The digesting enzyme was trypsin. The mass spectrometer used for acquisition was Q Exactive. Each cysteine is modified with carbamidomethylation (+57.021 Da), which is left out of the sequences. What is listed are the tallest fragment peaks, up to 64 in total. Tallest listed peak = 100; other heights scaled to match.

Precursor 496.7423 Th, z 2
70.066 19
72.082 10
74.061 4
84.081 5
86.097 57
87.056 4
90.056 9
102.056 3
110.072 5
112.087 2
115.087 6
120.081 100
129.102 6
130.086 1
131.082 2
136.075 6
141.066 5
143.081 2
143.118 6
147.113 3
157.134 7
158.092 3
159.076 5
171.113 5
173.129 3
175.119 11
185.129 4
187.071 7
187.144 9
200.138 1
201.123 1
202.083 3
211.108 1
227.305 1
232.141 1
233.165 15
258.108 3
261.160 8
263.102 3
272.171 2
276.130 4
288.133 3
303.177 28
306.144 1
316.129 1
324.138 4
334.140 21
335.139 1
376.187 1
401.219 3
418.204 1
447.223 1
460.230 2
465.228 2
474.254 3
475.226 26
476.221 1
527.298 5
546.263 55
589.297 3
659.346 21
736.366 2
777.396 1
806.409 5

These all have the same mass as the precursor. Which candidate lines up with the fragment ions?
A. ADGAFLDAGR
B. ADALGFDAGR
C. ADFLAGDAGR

The answer is ADFLAGDAGR, option C.

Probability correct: 99%
Ions assigned: y1 175.119, y2 232.141, y3 303.177, y4 418.204, y5 475.226, y6 546.263, y7 659.346, y8 806.409, b2 187.071, b3 334.140, b4 447.223, y1-NH3 158.092, b3-H2O 316.129, a2 159.076, a3 306.144, int LA-CO 157.134, int LA 185.129, int FL-CO 233.165, int FL 261.160, int DF 263.102, int DFL 376.187, imm. L/I 86.097, imm. R-NH3 112.087, imm. F 120.081